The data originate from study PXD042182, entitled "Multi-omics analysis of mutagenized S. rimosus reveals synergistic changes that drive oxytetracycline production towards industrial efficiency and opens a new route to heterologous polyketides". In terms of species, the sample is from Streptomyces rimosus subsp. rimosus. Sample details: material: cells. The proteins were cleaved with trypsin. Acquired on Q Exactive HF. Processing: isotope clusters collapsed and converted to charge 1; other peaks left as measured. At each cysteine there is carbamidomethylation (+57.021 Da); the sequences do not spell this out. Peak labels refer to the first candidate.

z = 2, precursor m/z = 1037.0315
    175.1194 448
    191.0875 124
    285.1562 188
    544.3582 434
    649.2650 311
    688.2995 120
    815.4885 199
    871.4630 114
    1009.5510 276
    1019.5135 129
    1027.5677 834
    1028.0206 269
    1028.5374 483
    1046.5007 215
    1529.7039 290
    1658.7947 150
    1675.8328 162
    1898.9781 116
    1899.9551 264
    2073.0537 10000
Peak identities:
y1: 175.1194
y5: 544.3582
y7: 815.4885
y9: 1027.5677
y14: 1675.8328
b3: 285.1562
b9: 1046.5007
b13: 1529.7039
y9-H2O: 1009.5510
y14-NH3: 1658.7947
y16-NH3: 1899.9551
parent-H2O^2+: 1028.0206
parent: 2073.0537
PICYD internal: 649.2650
Putative IDs:
* VGQLPICYDPDRDAAVKR: 90%
Modified residues: only the fixed ones
Elemental formula: C89H145N27O28S
Mass error: +0.5 ppm
Protein: F420-dependent glucose-6-phosphate dehydrogenase (fgd2, A0ABY3YS27)
Species: Streptomyces rimosus
Neutral mass: 2072.048 Da